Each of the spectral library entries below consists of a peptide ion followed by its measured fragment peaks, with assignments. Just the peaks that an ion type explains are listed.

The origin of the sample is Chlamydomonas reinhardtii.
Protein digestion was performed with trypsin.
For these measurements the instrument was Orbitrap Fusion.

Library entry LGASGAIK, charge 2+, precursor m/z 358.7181
add_peak(129.102, 54)[y1-H2O+] add_peak(130.086, 25)[y1-NH3+] add_peak(143.118, 17)[a2+] add_peak(147.113, 44)[y1+] add_peak(171.113, 30)[b2+] add_peak(216.098, 12)[int(GAS)] add_peak(260.196, 31)[y2+] add_peak(287.135, 16)[int(ASGA)] add_peak(331.233, 8)[y3+] add_peak(388.255, 12)[y4+]
add_peak(439.230, 12)[b6-H2O+] add_peak(475.286, 16)[y5+] add_peak(546.324, 23)[y6+] add_peak(603.346, 100)[y7+]
Match probability: 99%